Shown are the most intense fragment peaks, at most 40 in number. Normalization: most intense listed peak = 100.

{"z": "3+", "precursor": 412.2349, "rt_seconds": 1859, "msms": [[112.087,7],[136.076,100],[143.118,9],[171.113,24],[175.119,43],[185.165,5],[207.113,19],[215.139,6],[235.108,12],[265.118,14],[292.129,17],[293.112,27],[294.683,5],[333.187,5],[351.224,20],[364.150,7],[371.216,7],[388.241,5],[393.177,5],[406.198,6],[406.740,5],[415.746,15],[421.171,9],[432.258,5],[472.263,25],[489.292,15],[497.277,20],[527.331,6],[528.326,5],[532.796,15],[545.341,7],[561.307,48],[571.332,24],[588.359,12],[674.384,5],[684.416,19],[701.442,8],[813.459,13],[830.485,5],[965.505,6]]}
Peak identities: imm R-NH3 112.087 | imm Y 136.076 | a2 143.118 | b2 171.113 | y1 175.119 | int. AY-CO 207.113 | int. AY 235.108 | int. YE-CO 265.118 | int. GAY 292.129 | int. YE 293.112 | y5++ 294.683 | y6++ 351.224 | int. AYE 364.150 | y3-NH3 371.216 | y3 388.241 | int. YEL 406.198 | y7-H2O++ 406.740 | y7++ 415.746 | int. GAYE 421.171 | y4-NH3 472.263 | y4 489.292 | y8++ 497.277 | y9++ 532.796 | y10++ 561.307 | y5-NH3 571.332 | y5 588.359 | y6-NH3 684.416 | y6 701.442 | y7-NH3 813.459 | y7 830.485
First choice: LGAYELVTGRR, 99%
Calculated mass: 1233.6830 Da; Mass error: -0.1 ppm; Order not fixed by the main ion series: G9-R10

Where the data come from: The sample: run type: standard. Fragmentation mode: HCD. Origin: chemical peptide synthesis.